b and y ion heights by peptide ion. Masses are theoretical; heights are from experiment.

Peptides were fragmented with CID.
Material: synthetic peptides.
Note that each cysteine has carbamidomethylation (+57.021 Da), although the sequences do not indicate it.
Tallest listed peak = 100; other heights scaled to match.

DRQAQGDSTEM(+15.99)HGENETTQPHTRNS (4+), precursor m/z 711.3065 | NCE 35
- 220.093 (int. 1) y(2)+
- 236.119 (int. 2) b(4)++
- 237.789 (int. 1) y(6)+++
- 239.124 (int. 1) y(4)++
- 272.135 (int. 3) b(2)+
- 280.475 (int. 1) y(7)+++
- 300.148 (int. 1) b(5)++
- 307.654 (int. 5) y(5)++
- 314.158 (int. 1) y(8)+++
- 347.841 (int. 4) y(9)+++
- 356.180 (int. 36) y(6)++
- 376.194 (int. 7) y(3)+
- 386.173 (int. 2) b(7)++
- 390.855 (int. 1) y(10)+++
- 400.194 (int. 3) b(3)+
- 420.210 (int. 2) y(7)++
- 458.190 (int. 1) b(12)+++
- 470.733 (int. 1) y(8)++
- 471.231 (int. 10) b(4)+
- 477.197 (int. 23) b(13)+++
- 477.242 (int. 23) y(4)+
- 480.212 (int. 1) b(9)++
- 490.890 (int. 2) y(13)+++
- 520.211 (int. 1) b(14)+++
- 521.257 (int. 12) y(9)++
- 536.577 (int. 14) y(14)+++
- 544.734 (int. 2) b(10)++
- 585.589 (int. 25) y(15)+++
- 585.779 (int. 25) y(10)++
- 599.290 (int. 11) b(5)+
- 601.240 (int. 18) b(16)+++
- 614.300 (int. 23) y(5)+
- 618.251 (int. 7) b(11)++
- 628.603 (int. 2) y(16)+++
- 634.922 (int. 12) b(17)+++
- 642.800 (int. 10) y(11)++
- 656.311 (int. 29) b(6)+
- 668.605 (int. 5) b(18)+++
- 686.781 (int. 43) b(12)++
- 691.296 (int. 100) y(18)+++
- 711.291 (int. 1) b(19)+++
- 711.353 (int. 1) y(6)+
- 715.292 (int. 1) b(13)++
- 729.638 (int. 1) y(19)+++
- 735.832 (int. 29) y(13)++
- 743.642 (int. 3) b(20)+++
- 748.645 (int. 5) y(20)+++
- 771.338 (int. 61) b(7)+
- 779.813 (int. 29) b(14)++
- 789.328 (int. 8) b(21)+++
- 791.332 (int. 1) y(21)+++
- 804.362 (int. 33) y(14)++
- 815.011 (int. 3) y(22)+++
- 836.834 (int. 21) b(15)++
- 839.412 (int. 12) y(7)+
- 857.697 (int. 1) y(23)+++
- 858.370 (int. 9) b(8)+
- 877.879 (int. 9) y(15)++
- 901.356 (int. 55) b(16)++
- 940.460 (int. 9) y(8)+
- 942.400 (int. 18) y(16)++
- 951.880 (int. 23) b(17)++
- 959.418 (int. 6) b(9)+
- 1002.403 (int. 11) b(18)++
- 1036.440 (int. 3) y(18)++
- 1041.507 (int. 3) y(9)+
- 1066.433 (int. 35) b(19)++
- 1088.460 (int. 17) b(10)+
- 1093.954 (int. 1) y(19)++
- 1122.464 (int. 2) y(20)++
- 1170.550 (int. 1) y(10)+
- 1183.489 (int. 1) b(21)++
- 1186.494 (int. 1) y(21)++
- 1235.496 (int. 8) b(11)+
- 1284.593 (int. 1) y(11)+
- 1286.042 (int. 1) y(23)++
- 1364.092 (int. 1) y(24)++
- 1372.555 (int. 1) b(12)+
- 1413.635 (int. 1) y(12)+
- 1429.576 (int. 1) b(13)+
- 1470.657 (int. 1) y(13)+
- 1558.619 (int. 1) b(14)+

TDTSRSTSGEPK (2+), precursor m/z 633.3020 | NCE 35
- 244.166 (int. 36) y(2)+
- 318.130 (int. 1) b(3)+
- 373.208 (int. 1) y(3)+
- 430.230 (int. 3) y(4)+
- 431.225 (int. 3) y(8)++
- 474.741 (int. 3) y(9)++
- 517.262 (int. 3) y(5)+
- 525.265 (int. 100) y(10)++
- 582.778 (int. 7) y(11)++
- 618.309 (int. 13) y(6)+
- 648.295 (int. 1) b(6)+
- 705.341 (int. 7) y(7)+
- 749.342 (int. 5) b(7)+
- 836.374 (int. 4) b(8)+
- 861.442 (int. 1) y(8)+
- 893.396 (int. 9) b(9)+
- 948.474 (int. 1) y(9)+
- 1022.439 (int. 98) b(10)+

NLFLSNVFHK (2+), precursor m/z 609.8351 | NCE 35
- 228.134 (int. 19) b(2)+
- 284.172 (int. 6) y(2)+
- 322.679 (int. 2) y(5)++
- 366.195 (int. 1) y(6)++
- 375.203 (int. 63) b(3)+
- 422.737 (int. 1) y(7)++
- 431.240 (int. 14) y(3)+
- 488.287 (int. 10) b(4)+
- 496.272 (int. 54) y(8)++
- 530.309 (int. 9) y(4)+
- 552.814 (int. 25) y(9)++
- 575.319 (int. 6) b(5)+
- 644.352 (int. 13) y(5)+
- 689.362 (int. 1) b(6)+
- 731.383 (int. 75) y(6)+
- 788.430 (int. 9) b(7)+
- 844.468 (int. 92) y(7)+
- 935.499 (int. 4) b(8)+
- 991.536 (int. 100) y(8)+
- 1072.557 (int. 18) b(9)+
- 1104.620 (int. 1) y(9)+

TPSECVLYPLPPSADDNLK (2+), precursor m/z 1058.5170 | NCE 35
- 374.240 (int. 1) y(3)+
- 415.182 (int. 1) b(4)+
- 489.267 (int. 2) y(4)+
- 575.213 (int. 1) b(5)+
- 604.294 (int. 1) y(5)+
- 665.338 (int. 1) y(12)++
- 674.281 (int. 4) b(6)+
- 675.331 (int. 3) y(6)+
- 762.363 (int. 2) y(7)+
- 771.414 (int. 1) y(14)++
- 787.365 (int. 11) b(7)+
- 851.429 (int. 1) y(15)++
- 859.416 (int. 4) y(8)+
- 950.429 (int. 35) b(8)+
- 956.468 (int. 75) y(9)+
- 959.467 (int. 2) y(17)++
- 1047.482 (int. 1) b(9)+
- 1069.552 (int. 2) y(10)+
- 1160.566 (int. 38) b(10)+
- 1166.605 (int. 100) y(11)+
- 1257.618 (int. 2) b(11)+
- 1329.668 (int. 35) y(12)+
- 1354.671 (int. 1) b(12)+
- 1441.703 (int. 1) b(13)+
- 1442.753 (int. 13) y(13)+
- 1512.740 (int. 2) b(14)+
- 1541.821 (int. 2) y(14)+
- 1627.767 (int. 1) b(15)+
- 1701.852 (int. 2) y(15)+
- 1742.794 (int. 1) b(16)+
- 1830.894 (int. 1) y(16)+
- 1856.837 (int. 1) b(17)+
- 1917.926 (int. 1) y(17)+
- 1969.921 (int. 1) b(18)+

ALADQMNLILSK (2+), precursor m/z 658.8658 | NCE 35
- 185.128 (int. 1) b(2)+
- 234.145 (int. 33) y(2)+
- 256.166 (int. 11) b(3)+
- 344.224 (int. 1) y(6)++
- 347.229 (int. 93) y(3)+
- 371.193 (int. 17) b(4)+
- 460.313 (int. 50) y(4)+
- 473.773 (int. 10) y(8)++
- 499.251 (int. 22) b(5)+
- 531.287 (int. 30) y(9)++
- 566.805 (int. 98) y(10)++
- 573.397 (int. 18) y(5)+
- 623.347 (int. 16) y(11)++
- 630.292 (int. 32) b(6)+
- 687.440 (int. 61) y(6)+
- 744.334 (int. 8) b(7)+
- 818.480 (int. 67) y(7)+
- 857.419 (int. 32) b(8)+
- 946.539 (int. 41) y(8)+
- 970.503 (int. 68) b(9)+
- 1061.566 (int. 74) y(9)+
- 1083.587 (int. 53) b(10)+
- 1132.603 (int. 100) y(10)+
- 1170.619 (int. 16) b(11)+

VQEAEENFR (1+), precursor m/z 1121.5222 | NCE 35
- 322.187 (int. 4) y(2)+
- 357.177 (int. 3) b(3)+
- 428.214 (int. 1) b(4)+
- 436.230 (int. 27) y(3)+
- 557.257 (int. 3) b(5)+
- 565.273 (int. 41) y(4)+
- 686.299 (int. 7) b(6)+
- 694.315 (int. 4) y(5)+
- 765.353 (int. 100) y(6)+
- 800.342 (int. 6) b(7)+
- 894.395 (int. 13) y(7)+
- 947.411 (int. 12) b(8)+

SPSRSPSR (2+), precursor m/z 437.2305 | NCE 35
- 175.119 (int. 28) y(1)+
- 185.092 (int. 3) b(2)+
- 258.132 (int. 1) b(5)++
- 262.151 (int. 2) y(2)+
- 272.124 (int. 2) b(3)+
- 301.672 (int. 6) y(5)++
- 306.659 (int. 4) b(6)++
- 345.188 (int. 9) y(6)++
- 350.175 (int. 3) b(7)++
- 359.204 (int. 12) y(3)+
- 393.714 (int. 7) y(7)++
- 428.225 (int. 100) b(4)+
- 446.236 (int. 13) y(4)+
- 515.257 (int. 6) b(5)+
- 602.337 (int. 1) y(5)+
- 612.310 (int. 9) b(6)+
- 689.369 (int. 1) y(6)+
- 699.342 (int. 16) b(7)+
- 786.422 (int. 1) y(7)+

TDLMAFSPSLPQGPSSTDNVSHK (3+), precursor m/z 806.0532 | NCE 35
- 284.172 (int. 1) y(2)+
- 330.166 (int. 10) b(3)+
- 350.175 (int. 1) y(6)++
- 371.204 (int. 1) y(3)+
- 400.698 (int. 1) y(7)++
- 444.215 (int. 1) y(8)++
- 461.206 (int. 5) b(4)+
- 470.272 (int. 1) y(4)+
- 532.244 (int. 16) b(5)+
- 536.257 (int. 2) y(10)++
- 564.768 (int. 2) y(11)++
- 584.315 (int. 3) y(5)+
- 628.797 (int. 2) y(12)++
- 677.323 (int. 21) y(13)++
- 679.312 (int. 18) b(6)+
- 699.342 (int. 3) y(6)+
- 766.344 (int. 22) b(7)+
- 777.381 (int. 5) y(15)++
- 800.390 (int. 1) y(7)+
- 863.397 (int. 2) b(8)+
- 869.424 (int. 100) y(17)++
- 887.422 (int. 4) y(8)+
- 950.429 (int. 3) b(9)+
- 974.454 (int. 3) y(9)+
- 1043.997 (int. 51) y(20)++
- 1063.513 (int. 5) b(10)+
- 1071.506 (int. 2) y(10)+
- 1100.539 (int. 12) y(21)++
- 1128.528 (int. 2) y(11)+
- 1135.523 (int. 2) b(22)++
- 1158.052 (int. 2) y(22)++
- 1160.566 (int. 1) b(11)+
- 1256.587 (int. 1) y(12)+
- 1288.624 (int. 1) b(12)+
- 1353.639 (int. 2) y(13)+
- 1466.723 (int. 1) y(14)+
- 1529.730 (int. 1) b(15)+
- 1717.810 (int. 1) b(17)+

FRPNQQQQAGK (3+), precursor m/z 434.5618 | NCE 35
- 138.089 (int. 1) y(3)++
- 147.113 (int. 4) y(1)+
- 201.118 (int. 4) b(3)++
- 202.119 (int. 1) y(4)++
- 204.134 (int. 19) y(2)+
- 258.140 (int. 5) b(4)++
- 275.171 (int. 23) y(3)+
- 304.177 (int. 46) b(2)+
- 322.169 (int. 71) b(5)++
- 330.177 (int. 38) y(6)++
- 386.198 (int. 100) b(6)++
- 394.206 (int. 19) y(7)++
- 403.230 (int. 40) y(4)+
- 450.228 (int. 54) b(7)++
- 451.228 (int. 7) y(8)++
- 499.754 (int. 76) y(9)++
- 514.257 (int. 50) b(8)++
- 515.273 (int. 17) b(4)+
- 531.289 (int. 100) y(5)+
- 549.776 (int. 42) b(9)++
- 577.805 (int. 15) y(10)++
- 578.286 (int. 15) b(10)++
- 643.331 (int. 12) b(5)+
- 659.347 (int. 34) y(6)+
- 771.390 (int. 6) b(6)+
- 899.448 (int. 1) b(7)+
- 901.449 (int. 1) y(8)+

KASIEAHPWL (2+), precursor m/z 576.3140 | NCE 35
- 200.139 (int. 2) b(2)+
- 265.153 (int. 1) b(5)++
- 287.171 (int. 1) b(3)+
- 312.169 (int. 1) y(5)++
- 318.181 (int. 7) y(2)+
- 369.201 (int. 3) b(7)++
- 400.255 (int. 2) b(4)+
- 415.234 (int. 63) y(3)+
- 417.727 (int. 3) b(8)++
- 476.748 (int. 1) y(8)++
- 510.767 (int. 52) b(9)++
- 512.267 (int. 4) y(9)++
- 529.298 (int. 5) b(5)+
- 552.293 (int. 3) y(4)+
- 600.335 (int. 5) b(6)+
- 623.330 (int. 7) y(5)+
- 737.394 (int. 100) b(7)+
- 752.373 (int. 6) y(6)+
- 834.447 (int. 5) b(8)+
- 865.457 (int. 3) y(7)+
- 952.489 (int. 14) y(8)+
- 1020.526 (int. 1) b(9)+
- 1023.526 (int. 18) y(9)+

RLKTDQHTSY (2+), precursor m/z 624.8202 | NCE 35
- 269.113 (int. 3) y(2)+
- 270.192 (int. 3) b(2)+
- 370.161 (int. 7) y(3)+
- 375.656 (int. 1) y(6)++
- 398.287 (int. 3) b(3)+
- 426.180 (int. 3) y(7)++
- 440.243 (int. 34) b(7)++
- 490.228 (int. 3) y(8)++
- 490.767 (int. 83) b(8)++
- 499.335 (int. 8) b(4)+
- 507.220 (int. 18) y(4)+
- 534.283 (int. 51) b(9)++
- 546.770 (int. 8) y(9)++
- 614.362 (int. 100) b(5)+
- 635.278 (int. 7) y(5)+
- 742.421 (int. 26) b(6)+
- 851.353 (int. 2) y(7)+
- 879.480 (int. 31) b(7)+
- 979.448 (int. 1) y(8)+
- 980.527 (int. 2) b(8)+